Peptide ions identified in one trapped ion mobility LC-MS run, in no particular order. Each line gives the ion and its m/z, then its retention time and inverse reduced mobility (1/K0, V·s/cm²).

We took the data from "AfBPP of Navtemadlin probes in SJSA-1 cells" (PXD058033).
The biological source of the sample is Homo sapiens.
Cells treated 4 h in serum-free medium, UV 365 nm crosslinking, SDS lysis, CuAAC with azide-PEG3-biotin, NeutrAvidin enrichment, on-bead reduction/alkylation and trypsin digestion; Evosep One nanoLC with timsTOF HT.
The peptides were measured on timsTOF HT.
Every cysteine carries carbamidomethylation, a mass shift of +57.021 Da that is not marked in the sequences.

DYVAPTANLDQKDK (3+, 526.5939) RT 6.8 min; 1/K0 = 0.911
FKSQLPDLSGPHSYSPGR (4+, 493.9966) RT 9.3 min; 1/K0 = 0.907
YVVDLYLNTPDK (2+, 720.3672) RT 14.3 min; 1/K0 = 1.017
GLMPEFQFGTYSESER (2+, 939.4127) RT 17.1 min; 1/K0 = 1.142
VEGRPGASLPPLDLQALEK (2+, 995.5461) RT 15.4 min; 1/K0 = 1.233
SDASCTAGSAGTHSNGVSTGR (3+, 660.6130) RT 3.1 min; 1/K0 = 0.870
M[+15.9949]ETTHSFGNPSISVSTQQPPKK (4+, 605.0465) RT 7.3 min; 1/K0 = 0.969
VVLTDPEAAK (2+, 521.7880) RT 7.1 min; 1/K0 = 0.912